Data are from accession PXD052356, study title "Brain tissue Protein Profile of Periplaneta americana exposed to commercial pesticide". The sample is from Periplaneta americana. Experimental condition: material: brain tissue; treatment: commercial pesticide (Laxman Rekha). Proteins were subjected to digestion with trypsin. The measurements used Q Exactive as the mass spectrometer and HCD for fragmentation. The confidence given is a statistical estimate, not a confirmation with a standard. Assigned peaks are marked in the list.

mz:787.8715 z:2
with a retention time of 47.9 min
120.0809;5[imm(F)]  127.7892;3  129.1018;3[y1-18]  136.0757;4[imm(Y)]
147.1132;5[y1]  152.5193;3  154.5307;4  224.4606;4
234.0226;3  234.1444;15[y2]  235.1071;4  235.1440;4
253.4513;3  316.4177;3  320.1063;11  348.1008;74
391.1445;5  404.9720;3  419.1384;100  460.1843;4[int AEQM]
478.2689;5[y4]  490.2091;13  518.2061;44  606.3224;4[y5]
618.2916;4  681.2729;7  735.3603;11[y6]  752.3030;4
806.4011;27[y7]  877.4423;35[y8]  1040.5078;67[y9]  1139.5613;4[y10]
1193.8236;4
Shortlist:
#1 C[+57.0215]GFAVYAAEQMISK, 99%
PTMs: carbamidomethylation on C1
Chemical formula: C69H107N17O21S2
Calculated monoisotopic mass: 1573.7269 Da
Precursor error: +1.0 ppm
Explained intensity: 39%
Bonds covered: 9 of 13
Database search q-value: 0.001
Species: Periplaneta americana
Measured neutral mass: 1573.728 Da
Stretches of unproven order: C1-A4, M11-I12